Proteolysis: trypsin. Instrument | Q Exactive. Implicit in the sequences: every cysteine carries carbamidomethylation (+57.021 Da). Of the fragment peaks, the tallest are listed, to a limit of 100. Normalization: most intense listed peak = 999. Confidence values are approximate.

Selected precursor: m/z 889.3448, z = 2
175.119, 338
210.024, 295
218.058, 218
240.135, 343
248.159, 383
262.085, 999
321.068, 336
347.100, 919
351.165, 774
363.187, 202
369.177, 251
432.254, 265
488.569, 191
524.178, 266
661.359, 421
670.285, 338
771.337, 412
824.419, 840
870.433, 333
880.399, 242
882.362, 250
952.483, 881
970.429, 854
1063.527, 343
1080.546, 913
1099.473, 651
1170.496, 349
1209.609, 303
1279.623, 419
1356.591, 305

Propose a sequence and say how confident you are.
* TCCGEAEAQTCFDTK (prob. 99%)

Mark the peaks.
248.159 [y2] | 262.085 [b2] | 347.100 [internal CGE] | 363.187 [y3] | 524.178 [internal TCFD] | 670.285 [y5] | 771.337 [y6] | 882.362 [y7-NH3] | 970.429 [y8] | 1099.473 [y9] | 1170.496 [y10]

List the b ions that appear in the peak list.
b2.

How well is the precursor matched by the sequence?
Expected m/z 889.3449; deviation -0.2 ppm.

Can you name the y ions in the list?
y2, y3, y5, y6, y8, y9 and y10.